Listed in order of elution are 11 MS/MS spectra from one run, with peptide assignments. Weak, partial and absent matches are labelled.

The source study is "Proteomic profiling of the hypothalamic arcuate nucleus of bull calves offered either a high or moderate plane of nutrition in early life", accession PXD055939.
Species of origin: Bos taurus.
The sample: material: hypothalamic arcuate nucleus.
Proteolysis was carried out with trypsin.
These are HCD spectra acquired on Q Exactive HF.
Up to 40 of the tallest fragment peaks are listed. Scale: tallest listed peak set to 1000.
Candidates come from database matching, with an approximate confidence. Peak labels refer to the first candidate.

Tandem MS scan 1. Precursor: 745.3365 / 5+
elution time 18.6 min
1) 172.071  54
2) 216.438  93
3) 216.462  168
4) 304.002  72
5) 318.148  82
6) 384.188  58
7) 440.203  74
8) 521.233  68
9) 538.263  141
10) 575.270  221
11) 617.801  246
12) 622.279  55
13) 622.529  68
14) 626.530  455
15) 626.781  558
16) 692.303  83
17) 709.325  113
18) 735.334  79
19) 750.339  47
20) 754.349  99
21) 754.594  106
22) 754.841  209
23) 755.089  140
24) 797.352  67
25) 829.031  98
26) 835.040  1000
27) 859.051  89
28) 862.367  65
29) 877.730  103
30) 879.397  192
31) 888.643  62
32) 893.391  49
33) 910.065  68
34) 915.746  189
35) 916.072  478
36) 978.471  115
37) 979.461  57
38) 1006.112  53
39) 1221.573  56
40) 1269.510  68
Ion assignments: 754.35 = y7, 617.80 = y12++, 735.33 = y22+++, 797.35 = y24+++ +GE, 835.04 = y25+++ +P[Oxidation], 877.73 = y27+++ +GA, 915.75 = y28+++ +N, 538.26 = b6, 709.33 = b8 +GN, 879.40 = b10 +P[Oxidation]G, 978.47 = b11 +V, 521.23 = b6-NH3, 692.30 = b8-NH3, 862.37 = b10-NH3, 172.07 = GN internal, 384.19 = P[Oxidation]GNV internal, 916.07 = y28+++ 13C
Candidate: GPP[Oxidation]GNVGNP[Oxidation]GVNGAP[Oxidation]GEAGRDGNP[Oxidation]GNDGPP[Oxidation]GRDGQP[Oxidation]GHK
Probability correct: 35%
Next best: none
Precursor neutral mass: 3721.646 Da

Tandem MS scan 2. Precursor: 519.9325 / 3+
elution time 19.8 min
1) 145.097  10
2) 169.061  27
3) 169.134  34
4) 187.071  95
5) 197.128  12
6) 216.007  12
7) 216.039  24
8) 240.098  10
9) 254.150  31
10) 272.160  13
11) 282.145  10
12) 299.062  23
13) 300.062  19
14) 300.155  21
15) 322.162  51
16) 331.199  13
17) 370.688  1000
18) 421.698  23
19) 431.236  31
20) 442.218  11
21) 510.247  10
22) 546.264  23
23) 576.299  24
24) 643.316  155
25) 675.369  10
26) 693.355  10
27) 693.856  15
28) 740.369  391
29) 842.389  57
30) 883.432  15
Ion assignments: 331.20 = y3 +PSK, 576.30 = y6 +ASS, 675.37 = y7 +V, 693.36 = y14++, 883.43 = b9, 442.22 = b9++, 145.10 = a2, 693.86 = y14++ 13C
Candidate: TAERPGEAAVASSPSK
Probability correct: 85%
Next best: none
Molecular formula: C64H108N20O25; Monoisotopic mass: 1556.7794 Da; Error: -2.4 ppm; Share of listed intensity explained: 5%; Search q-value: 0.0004; Precursor neutral mass: 1556.776 Da

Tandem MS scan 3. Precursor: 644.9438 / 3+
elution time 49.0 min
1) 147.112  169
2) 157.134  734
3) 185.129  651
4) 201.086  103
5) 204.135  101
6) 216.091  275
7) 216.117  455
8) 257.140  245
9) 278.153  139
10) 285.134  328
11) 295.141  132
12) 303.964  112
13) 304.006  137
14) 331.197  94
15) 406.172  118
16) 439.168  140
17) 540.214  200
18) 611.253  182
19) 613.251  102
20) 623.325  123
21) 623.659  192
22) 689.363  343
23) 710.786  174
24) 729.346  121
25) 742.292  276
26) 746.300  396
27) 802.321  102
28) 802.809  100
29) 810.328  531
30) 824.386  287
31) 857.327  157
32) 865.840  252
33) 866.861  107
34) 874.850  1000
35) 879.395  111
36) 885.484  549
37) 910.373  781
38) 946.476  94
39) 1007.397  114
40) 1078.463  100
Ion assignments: no assignments
Candidate: no reliable match
Precursor neutral mass: 1931.810 Da

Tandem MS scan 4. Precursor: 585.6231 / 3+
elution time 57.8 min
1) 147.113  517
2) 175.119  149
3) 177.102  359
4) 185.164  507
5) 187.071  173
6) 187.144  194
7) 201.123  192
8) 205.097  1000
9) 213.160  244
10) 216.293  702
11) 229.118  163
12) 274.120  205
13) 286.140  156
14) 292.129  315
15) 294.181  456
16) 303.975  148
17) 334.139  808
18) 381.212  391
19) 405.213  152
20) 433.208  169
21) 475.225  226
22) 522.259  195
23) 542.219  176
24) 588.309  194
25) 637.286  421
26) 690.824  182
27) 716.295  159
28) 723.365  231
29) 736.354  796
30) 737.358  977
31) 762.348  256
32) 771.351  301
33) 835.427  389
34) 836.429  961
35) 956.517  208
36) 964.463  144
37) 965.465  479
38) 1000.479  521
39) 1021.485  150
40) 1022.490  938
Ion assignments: 175.12 = y1 +R, 475.23 = y4 +GNE, 588.31 = y5 +L, 1000.48 = y8 +PWE, 771.35 = y13++, 213.16 = b2 +VL, 762.35 = y13-H2O++, 736.35 = b7-H2O, 185.16 = a2, 737.36 = b7-H2O 13C
Candidate: VLSSEHTPWELGNER as its M+1 isotope
Probability correct: 90%
Next best: none
Molecular formula: C76H116N22O26; Monoisotopic mass: 1752.8431 Da; Share of listed intensity explained: 28%; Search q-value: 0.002; Precursor neutral mass: 1753.847 Da (M+1 peak)

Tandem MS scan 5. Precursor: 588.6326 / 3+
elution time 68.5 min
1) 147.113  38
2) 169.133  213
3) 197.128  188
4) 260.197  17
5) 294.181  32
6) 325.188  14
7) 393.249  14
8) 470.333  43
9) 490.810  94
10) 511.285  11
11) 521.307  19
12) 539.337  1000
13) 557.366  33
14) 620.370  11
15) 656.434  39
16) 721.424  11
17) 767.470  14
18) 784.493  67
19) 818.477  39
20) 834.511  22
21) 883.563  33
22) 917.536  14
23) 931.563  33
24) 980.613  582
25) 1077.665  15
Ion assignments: 147.11 = y1 +K, 294.18 = y2 +F
Candidate: RPLQAEEQALSMDFK as its M+1 isotope
Probability correct: 25%
Next best: none
Precursor neutral mass: 1762.876 Da (M+1 peak)

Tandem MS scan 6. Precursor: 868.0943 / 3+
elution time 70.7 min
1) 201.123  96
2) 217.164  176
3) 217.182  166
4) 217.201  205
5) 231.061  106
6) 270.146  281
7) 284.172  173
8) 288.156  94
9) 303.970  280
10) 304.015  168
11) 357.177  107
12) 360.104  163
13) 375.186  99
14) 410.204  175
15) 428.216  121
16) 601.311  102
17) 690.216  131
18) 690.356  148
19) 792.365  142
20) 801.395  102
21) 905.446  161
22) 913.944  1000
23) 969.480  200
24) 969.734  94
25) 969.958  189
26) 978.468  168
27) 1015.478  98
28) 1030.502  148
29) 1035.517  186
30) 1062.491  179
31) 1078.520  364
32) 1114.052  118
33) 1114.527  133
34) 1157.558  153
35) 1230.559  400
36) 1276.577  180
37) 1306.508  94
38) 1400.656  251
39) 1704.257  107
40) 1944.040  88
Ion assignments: 284.17 = y2 +HK, 1015.48 = y9, 1230.56 = y12 +GSA, 1400.66 = y14 +GL, 913.94 = y18++, 978.47 = y19++ +E, 1078.52 = y21++ +SL, 1114.05 = y22++ +A, 1157.56 = y23++ +S, 288.16 = b3 +SSL, 375.19 = b4 +S, 969.96 = y19-NH3++, 270.15 = b3-H2O, 357.18 = b4-H2O, 428.22 = b5-H2O, 201.12 = SL internal
Candidate: SSLSASLEPESLGLGSANSSQDSLHK as its M+1 isotope
Probability correct: 90%
Next best: none
Molecular formula: C107H177N31O44; Monoisotopic mass: 2600.2566 Da; Share of listed intensity explained: 51%; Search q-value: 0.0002; Precursor neutral mass: 2601.261 Da (M+1 peak)

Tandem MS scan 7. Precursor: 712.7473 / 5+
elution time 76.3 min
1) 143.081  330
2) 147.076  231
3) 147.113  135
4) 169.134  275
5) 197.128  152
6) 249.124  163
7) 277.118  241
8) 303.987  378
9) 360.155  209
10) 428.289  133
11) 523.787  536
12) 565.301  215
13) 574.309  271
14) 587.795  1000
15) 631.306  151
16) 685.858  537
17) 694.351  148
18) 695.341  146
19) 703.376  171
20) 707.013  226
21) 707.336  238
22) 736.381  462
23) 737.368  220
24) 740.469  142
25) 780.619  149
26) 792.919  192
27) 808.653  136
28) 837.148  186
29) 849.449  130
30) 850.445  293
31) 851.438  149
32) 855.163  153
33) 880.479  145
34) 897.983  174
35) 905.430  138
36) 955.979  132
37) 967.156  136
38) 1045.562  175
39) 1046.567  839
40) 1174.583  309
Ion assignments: 147.11 = y1 +K, 1174.58 = y10, 587.80 = y10++, 685.86 = y12++ +PV, 736.38 = y13++ +T, 792.92 = y14++ +L, 897.98 = y16++ +PL, 143.08 = b2 +AA
Candidate: AAADLM[Oxidation]AYC[Carbamidomethyl]EAHAKEDPLLTPVPASENPFREK as its M+2 isotope
Probability correct: 85%
Next best: none
Molecular formula: C155H241N41O51S2; Monoisotopic mass: 3556.6967 Da; Share of listed intensity explained: 31%; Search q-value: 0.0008; Precursor neutral mass: 3558.700 Da (M+2 peak)

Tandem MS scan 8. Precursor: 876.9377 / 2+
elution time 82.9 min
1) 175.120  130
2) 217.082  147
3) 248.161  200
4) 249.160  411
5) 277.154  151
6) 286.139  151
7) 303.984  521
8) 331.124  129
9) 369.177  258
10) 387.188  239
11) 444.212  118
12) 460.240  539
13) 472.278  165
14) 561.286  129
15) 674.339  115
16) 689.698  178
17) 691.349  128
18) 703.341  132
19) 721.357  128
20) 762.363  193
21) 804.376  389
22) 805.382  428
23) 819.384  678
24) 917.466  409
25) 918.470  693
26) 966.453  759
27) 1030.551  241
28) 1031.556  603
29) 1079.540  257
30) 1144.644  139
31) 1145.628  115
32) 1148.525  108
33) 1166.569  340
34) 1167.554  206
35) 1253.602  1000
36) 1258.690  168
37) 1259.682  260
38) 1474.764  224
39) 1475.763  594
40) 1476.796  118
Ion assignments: 248.16 = y2 +TK, 460.24 = y4 +PD, 561.29 = y5 +T, 762.36 = y8 +GGS, 819.38 = y9 +G, 966.45 = y10 +F, 1079.54 = y11 +L, 1166.57 = y12 +S, 1253.60 = y13 +S, 286.14 = b3 +LGN[Deamidated], 387.19 = b4 +T, 674.34 = b7 +ISS, 369.18 = b4-H2O, 917.47 = b9-NH3, 217.08 = N[Deamidated]T internal
Candidate: LGN[Deamidated]TISSLFGGGSTPDTK
Probability correct: 95%
Next best: none
Molecular formula: C75H121N19O29; Monoisotopic mass: 1751.8578 Da; Error: +1.8 ppm; Share of listed intensity explained: 46%; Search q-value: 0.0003; Precursor neutral mass: 1751.861 Da

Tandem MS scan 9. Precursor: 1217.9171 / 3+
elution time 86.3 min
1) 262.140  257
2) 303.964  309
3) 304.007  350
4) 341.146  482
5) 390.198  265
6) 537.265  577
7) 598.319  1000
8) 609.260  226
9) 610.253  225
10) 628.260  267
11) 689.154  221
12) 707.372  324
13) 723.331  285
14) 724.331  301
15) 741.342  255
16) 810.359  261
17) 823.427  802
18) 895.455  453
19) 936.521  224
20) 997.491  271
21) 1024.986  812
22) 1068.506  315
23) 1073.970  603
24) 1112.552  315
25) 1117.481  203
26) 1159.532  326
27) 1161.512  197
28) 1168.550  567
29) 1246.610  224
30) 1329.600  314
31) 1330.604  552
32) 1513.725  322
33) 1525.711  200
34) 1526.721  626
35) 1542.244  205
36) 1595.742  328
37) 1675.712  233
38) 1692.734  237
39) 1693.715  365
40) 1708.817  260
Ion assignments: 598.32 = y5, 823.43 = y7 +PQ, 936.52 = y8 +L, 1112.55 = y21++, 724.33 = b9, 1161.51 = b14, 1525.71 = b18, 609.26 = b8-H2O, 341.15 = DAGP internal
Candidate: TGDAGPAGPP[Oxidation]GPP[Oxidation]GP[Oxidation]PGPP[Oxidation]GPPSGGYDLSFLPQPPQEK
Probability correct: 15%
Next best: TGDAGPAGPP[Oxidation]GP[Oxidation]PGPP[Oxidation]GPP[Oxidation]GPPSGGYDLSFLPQPPQEK, probability 15%
Positional isomers that this scan does not fully resolve.
Precursor neutral mass: 3650.729 Da

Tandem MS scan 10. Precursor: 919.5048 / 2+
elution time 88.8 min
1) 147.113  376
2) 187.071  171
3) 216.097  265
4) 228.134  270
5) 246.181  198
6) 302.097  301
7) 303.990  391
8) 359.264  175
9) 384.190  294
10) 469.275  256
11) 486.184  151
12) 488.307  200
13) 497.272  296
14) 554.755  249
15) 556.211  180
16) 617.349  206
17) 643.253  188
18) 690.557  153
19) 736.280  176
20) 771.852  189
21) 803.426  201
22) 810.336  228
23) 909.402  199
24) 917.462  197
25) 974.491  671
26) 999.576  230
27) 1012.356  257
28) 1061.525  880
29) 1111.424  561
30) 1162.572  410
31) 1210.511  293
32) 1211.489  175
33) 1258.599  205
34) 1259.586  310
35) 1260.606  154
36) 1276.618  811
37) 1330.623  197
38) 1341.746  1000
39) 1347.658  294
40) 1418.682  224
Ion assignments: no assignments
Candidate: not identified
Precursor neutral mass: 1836.995 Da

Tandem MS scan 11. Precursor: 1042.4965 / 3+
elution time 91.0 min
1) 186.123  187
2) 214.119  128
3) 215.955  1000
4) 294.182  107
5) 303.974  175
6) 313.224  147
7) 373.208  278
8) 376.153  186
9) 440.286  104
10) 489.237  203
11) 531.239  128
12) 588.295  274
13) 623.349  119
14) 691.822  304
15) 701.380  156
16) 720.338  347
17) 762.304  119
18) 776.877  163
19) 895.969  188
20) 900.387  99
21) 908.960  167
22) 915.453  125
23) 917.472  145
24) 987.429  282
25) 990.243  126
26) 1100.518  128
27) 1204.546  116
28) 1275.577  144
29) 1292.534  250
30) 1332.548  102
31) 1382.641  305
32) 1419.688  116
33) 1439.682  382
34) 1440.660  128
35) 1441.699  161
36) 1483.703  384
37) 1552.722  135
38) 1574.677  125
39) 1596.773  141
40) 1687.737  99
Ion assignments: 373.21 = y3 +PEK, 588.30 = y6 +SGA, 701.38 = y7 +I, 1441.70 = y13, 917.47 = y17++, 214.12 = b2 +NV, 531.24 = b5 +TES, 1292.53 = b13, 908.96 = y17-NH3++, 1204.55 = b23-NH3++, 186.12 = a2, 294.18 = PPV internal
Candidate: NVTESPSFSGGDNPPVVFSSDFR[Deamidated]ISGAPEK
Probability correct: 40%
Next best: none
Precursor neutral mass: 3124.468 Da